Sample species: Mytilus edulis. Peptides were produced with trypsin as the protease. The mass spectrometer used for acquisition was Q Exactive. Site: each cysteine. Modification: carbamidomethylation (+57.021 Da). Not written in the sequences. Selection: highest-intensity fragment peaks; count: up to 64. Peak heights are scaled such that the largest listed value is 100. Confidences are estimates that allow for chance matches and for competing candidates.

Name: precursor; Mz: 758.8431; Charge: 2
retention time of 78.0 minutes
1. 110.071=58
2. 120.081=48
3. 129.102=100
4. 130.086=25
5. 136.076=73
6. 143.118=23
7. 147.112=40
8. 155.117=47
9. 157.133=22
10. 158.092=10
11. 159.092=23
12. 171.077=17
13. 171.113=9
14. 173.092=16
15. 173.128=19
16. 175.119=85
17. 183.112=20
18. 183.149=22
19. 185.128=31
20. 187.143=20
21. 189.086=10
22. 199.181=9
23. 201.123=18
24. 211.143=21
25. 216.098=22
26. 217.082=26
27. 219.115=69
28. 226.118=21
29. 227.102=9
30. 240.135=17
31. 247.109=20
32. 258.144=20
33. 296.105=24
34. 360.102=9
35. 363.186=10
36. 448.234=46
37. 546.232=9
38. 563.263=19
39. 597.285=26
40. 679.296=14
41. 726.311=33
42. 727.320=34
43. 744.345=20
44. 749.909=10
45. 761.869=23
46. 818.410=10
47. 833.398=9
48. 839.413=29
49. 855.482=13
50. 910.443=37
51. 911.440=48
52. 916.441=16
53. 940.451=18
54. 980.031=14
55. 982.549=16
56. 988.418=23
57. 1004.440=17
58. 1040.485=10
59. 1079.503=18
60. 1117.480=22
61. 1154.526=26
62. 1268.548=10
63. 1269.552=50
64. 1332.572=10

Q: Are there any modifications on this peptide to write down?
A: Nope.

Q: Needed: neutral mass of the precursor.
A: It comes to 1515.672 Da, via (m/z − 1.00728) × 2.

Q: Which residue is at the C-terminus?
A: K, that is, lysine.

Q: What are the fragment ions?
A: y1 +K at 147.11; y3 +SE at 363.19; y5 +SF at 597.29; y6 +F at 744.35; y8 +DE at 988.42; y9 +E at 1117.48; y11 +TN at 1332.57; b2 +IA at 185.13; y1-H2O at 129.10; y1-NH3 at 130.09; y2-H2O at 258.14; y6-NH3 at 727.32; a2 at 157.13; immonium F at 120.08

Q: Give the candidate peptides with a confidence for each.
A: IATNEDEFSFSEK, almost certain, 99%

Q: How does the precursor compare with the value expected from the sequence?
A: The theoretical m/z is 758.8437, which gives an error of -0.8 ppm.

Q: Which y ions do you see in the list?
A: y1, y3, y5, y6, y8, y9 and y11.

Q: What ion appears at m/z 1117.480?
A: mz=1117.480; ion=y9; description=the last 9 residues (EDEFSFSEK), charge 1+